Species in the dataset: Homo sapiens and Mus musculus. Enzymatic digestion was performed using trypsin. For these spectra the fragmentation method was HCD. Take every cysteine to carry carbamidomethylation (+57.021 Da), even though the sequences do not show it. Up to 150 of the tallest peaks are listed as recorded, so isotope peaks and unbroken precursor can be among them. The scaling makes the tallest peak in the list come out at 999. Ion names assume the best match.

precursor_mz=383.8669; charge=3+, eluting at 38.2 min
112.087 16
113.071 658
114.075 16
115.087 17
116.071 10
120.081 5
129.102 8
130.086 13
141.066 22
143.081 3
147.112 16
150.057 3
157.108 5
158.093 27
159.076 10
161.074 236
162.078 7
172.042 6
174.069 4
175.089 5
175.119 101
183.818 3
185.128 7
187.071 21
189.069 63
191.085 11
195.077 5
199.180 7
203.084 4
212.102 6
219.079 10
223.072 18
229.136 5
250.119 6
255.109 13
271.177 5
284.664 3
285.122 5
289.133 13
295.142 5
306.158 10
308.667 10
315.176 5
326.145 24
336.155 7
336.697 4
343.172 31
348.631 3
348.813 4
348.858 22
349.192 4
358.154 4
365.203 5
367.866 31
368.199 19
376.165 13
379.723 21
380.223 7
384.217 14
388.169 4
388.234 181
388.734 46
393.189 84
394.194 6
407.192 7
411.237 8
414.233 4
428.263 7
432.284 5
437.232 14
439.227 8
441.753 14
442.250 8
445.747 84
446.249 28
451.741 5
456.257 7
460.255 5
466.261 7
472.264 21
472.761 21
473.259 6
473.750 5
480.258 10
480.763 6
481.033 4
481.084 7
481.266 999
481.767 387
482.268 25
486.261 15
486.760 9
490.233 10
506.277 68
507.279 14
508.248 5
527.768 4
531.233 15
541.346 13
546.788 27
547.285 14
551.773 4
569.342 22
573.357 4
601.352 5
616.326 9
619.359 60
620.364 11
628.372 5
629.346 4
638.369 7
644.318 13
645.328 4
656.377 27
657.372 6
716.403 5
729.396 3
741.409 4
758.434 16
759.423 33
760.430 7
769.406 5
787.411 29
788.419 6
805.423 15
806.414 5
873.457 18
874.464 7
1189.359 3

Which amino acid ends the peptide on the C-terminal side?
That is arginine (R).

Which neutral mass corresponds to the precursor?
1148.579 Da, calculated as (m/z − 1.00728) × 3.

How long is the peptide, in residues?
A total of 10 residues.

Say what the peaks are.
175.119: y1
306.158: y2
393.189: y3
506.277: y4
619.359: y5
388.234: y6^2
445.747: y7^2
481.266: y8^2
546.788: y9^2
189.069: b2
531.233: b5
644.318: b6
157.108: y1-18
158.093: y1-17
289.133: y2-17
376.165: y3-17
601.352: y5-18
758.434: y6-17
379.723: y6-17^2
873.457: y7-17
437.232: y7-17^2
472.264: y8-18^2
161.074: a2
616.326: a6
159.076: int(AD-28)
175.089: int(MA-28)
187.071: int(AD)
191.085: int(SM-28)
203.084: int(MA)
219.079: int(SM)
343.172: int(ADR)
456.257: int(ADRI)
112.087: R-17 immonium
162.078: a2 isotope
380.223: y6-17^2 isotope
388.734: y6^2 isotope
394.194: y3 isotope
446.249: y7^2 isotope
481.767: y8^2 isotope
482.268: y8^2 2nd isotope
507.279: y4 isotope
547.285: y9^2 isotope
620.364: y5 isotope
874.464: y7-17 isotope

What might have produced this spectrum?
GMADRIISMR (99%)

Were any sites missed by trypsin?
missed=1; after R5.